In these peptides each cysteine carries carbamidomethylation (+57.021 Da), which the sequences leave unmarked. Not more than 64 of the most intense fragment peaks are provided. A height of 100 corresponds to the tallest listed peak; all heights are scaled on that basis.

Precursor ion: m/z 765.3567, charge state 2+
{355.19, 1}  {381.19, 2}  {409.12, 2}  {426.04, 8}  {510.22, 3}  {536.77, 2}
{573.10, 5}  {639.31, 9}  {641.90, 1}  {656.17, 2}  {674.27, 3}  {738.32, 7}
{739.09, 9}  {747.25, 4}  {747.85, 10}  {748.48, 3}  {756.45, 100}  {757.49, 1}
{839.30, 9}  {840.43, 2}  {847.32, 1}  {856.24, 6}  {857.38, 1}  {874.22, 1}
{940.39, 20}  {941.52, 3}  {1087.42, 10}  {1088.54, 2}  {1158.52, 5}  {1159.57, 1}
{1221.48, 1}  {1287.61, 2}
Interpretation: QNEAFTTVEESFK (confidence 99%)
Mods: none; Calculated monoisotopic mass: 1528.7046 Da; Precursor mass error: -3.7 ppm; Bond coverage: 9 of 12; Residues whose order the peaks leave open: Q1-N2, S11-K13
What each peak is:
* 756.45 = prec-H2O++
* 940.39 = y8+
* 1087.42 = y9+
* 639.31 = y5+
* 839.30 = y7+
* 426.04 = b4-NH3+
* 738.32 = y6+
* 573.10 = b5-NH3+
* 1158.52 = y10+
* 941.52 = y8+ 13C
* 510.22 = y4+
* 674.27 = b6-NH3+
* 1088.54 = y9+ 13C
* 381.19 = y3+
* 1287.61 = y11+
* 840.43 = y7+ 13C
* 1159.57 = y10+ 13C

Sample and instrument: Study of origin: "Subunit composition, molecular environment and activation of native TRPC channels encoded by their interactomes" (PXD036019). The study's record names Mus musculus and Rattus norvegicus. Sample conditions: material: brain plasma membrane-enriched fraction; extract: solubilised in ComplexioLyte CL-91. Proteolysis: trypsin. Expect fragment mass errors of up to 0.5 m/z.